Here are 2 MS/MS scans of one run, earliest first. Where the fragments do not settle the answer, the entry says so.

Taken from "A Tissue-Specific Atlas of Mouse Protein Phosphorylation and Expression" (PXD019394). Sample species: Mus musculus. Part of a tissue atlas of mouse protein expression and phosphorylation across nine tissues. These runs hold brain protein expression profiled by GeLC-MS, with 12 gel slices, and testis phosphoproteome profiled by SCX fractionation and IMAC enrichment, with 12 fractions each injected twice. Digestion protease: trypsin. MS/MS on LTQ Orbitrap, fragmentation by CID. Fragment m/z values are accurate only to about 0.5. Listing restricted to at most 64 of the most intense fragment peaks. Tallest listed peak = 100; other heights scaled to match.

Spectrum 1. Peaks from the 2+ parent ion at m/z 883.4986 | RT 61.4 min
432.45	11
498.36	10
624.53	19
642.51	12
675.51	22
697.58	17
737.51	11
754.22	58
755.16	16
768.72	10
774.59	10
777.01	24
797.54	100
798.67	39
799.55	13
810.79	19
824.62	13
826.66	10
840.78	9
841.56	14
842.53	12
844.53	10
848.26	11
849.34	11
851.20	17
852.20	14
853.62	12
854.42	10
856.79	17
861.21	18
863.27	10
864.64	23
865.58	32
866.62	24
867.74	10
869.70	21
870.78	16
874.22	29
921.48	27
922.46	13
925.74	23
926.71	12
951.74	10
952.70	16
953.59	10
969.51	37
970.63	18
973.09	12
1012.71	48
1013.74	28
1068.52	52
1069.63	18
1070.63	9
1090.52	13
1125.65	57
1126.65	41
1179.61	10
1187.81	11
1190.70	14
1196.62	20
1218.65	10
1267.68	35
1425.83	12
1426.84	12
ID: no reliable match
Precursor neutral mass: 1764.983 Da

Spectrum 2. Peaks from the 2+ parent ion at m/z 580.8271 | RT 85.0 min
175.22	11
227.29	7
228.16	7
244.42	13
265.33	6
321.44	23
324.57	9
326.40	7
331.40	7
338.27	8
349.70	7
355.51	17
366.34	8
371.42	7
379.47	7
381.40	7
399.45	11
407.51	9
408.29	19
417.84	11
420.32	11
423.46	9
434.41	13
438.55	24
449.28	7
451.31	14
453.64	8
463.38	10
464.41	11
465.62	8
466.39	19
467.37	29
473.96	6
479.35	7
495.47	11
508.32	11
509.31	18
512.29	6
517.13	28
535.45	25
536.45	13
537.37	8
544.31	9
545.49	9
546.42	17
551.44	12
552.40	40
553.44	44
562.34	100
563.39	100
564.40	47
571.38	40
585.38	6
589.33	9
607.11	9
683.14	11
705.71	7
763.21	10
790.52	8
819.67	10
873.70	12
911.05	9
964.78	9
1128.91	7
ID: unknown
Precursor neutral mass: 1159.640 Da